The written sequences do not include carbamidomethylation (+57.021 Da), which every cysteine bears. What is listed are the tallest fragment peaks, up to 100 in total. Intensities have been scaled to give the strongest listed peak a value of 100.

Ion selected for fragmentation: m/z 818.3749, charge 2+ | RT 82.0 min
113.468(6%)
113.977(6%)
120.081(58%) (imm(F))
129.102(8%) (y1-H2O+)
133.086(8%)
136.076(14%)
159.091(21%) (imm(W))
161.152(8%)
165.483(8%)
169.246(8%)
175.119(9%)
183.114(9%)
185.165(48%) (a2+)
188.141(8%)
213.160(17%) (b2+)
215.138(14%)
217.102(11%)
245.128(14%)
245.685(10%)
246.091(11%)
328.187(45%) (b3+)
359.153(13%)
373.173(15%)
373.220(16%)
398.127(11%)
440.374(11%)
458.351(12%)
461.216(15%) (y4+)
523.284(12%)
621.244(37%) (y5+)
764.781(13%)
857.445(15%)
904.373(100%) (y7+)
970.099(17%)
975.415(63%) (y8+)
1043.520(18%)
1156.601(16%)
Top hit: LVDFWAPWCGPCK (confidence 0.99)
PTMs: only the fixed ones
Chemical formula: C77H106N18O18S2
Share of listed intensity explained: 57%
Cleavages seen: 6 of 12
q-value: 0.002
Protein match: Thioredoxin (trxA, P66928)
Residues: 22-34
Species: Helicobacter pylori
Neutral mass: 1634.735 Da
Termini: one end was not made by the enzyme
Order taken from the database: L1-V2, F4-W5, P7-W8, G10-K13

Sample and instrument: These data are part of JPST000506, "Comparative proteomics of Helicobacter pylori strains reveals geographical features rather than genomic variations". Conditions of this sample: organism: Helicobacter pylori. Enzyme used for proteolysis: trypsin.